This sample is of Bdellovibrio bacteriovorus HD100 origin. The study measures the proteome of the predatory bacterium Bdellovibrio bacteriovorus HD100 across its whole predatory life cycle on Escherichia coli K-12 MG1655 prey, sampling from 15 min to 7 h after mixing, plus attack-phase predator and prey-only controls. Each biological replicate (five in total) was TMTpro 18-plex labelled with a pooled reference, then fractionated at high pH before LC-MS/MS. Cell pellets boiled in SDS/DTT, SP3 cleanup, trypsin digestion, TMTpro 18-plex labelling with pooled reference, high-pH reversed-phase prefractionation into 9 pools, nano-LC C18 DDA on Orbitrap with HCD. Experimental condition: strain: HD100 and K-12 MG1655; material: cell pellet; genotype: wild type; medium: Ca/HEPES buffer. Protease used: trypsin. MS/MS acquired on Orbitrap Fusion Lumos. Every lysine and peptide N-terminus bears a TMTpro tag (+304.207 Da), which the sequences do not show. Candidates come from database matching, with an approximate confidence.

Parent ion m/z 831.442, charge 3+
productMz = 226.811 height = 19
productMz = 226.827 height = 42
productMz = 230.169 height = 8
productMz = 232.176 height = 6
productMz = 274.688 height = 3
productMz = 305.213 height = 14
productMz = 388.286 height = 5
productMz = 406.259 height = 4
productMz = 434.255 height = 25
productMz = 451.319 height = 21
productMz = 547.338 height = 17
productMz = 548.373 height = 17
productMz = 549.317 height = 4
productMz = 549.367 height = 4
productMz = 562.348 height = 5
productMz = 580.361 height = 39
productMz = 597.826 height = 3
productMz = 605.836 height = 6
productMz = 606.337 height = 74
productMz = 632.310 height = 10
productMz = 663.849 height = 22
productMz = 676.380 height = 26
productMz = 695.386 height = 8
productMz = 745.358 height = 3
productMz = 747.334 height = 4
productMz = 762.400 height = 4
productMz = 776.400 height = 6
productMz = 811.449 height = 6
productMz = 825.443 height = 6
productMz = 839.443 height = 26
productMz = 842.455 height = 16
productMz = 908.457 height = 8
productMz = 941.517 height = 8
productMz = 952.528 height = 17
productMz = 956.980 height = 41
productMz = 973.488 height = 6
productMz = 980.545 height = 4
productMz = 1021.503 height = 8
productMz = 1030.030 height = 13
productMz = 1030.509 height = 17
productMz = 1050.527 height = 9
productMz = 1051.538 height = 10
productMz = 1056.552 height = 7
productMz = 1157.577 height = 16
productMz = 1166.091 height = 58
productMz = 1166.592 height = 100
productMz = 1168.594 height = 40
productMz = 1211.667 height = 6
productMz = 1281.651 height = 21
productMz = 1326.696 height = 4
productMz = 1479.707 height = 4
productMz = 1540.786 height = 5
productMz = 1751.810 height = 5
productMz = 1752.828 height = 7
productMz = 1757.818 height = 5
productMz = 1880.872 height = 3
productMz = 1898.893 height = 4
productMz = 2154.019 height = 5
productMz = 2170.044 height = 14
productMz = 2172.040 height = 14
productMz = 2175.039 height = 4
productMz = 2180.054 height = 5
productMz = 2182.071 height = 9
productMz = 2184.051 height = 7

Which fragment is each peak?
| m/z | ion |
|---|---|
| 606.337 | y(7)++ |
| 956.980 | b(13)++ |
| 580.361 | y(2) |
| 839.443 | b(4) |
| 676.380 | b(3) |
| 434.255 | b(1) |
| 663.849 | y(8)++ |
| 451.319 | y(1) |
| 1281.651 | b(8) |
| 952.528 | b(5) |
| 547.338 | b(2) |
| 842.455 | y(4) |
| 305.213 | intact tag |
| 1030.030 | y(14)++ |
| 1021.503 | b(14)++ |
| 941.517 | y(5) |
| 695.386 | y(3) |
| 776.400 | b(10)++ |
| 1211.667 | y(7) |
| 973.488 | y(13)++ |
| 825.443 | precursor-H2O+++ |
| 811.449 | a(4) |
| 1540.786 | y(10) |
| 562.348 | y(2)-H2O |
| 1326.696 | y(8) |
| 549.317 | y(6)++ |
| 406.259 | a(1) |
| 597.826 | y(7)-NH3++ |

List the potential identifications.
* EIEYLVDDNRVFDEK (0.99)

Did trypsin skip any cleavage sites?
The enzyme failed to cut after R10, giving a count of 1.

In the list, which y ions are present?
y1, y2, y3, y4, y5, y6, y7, y8, y10, y13 and y14.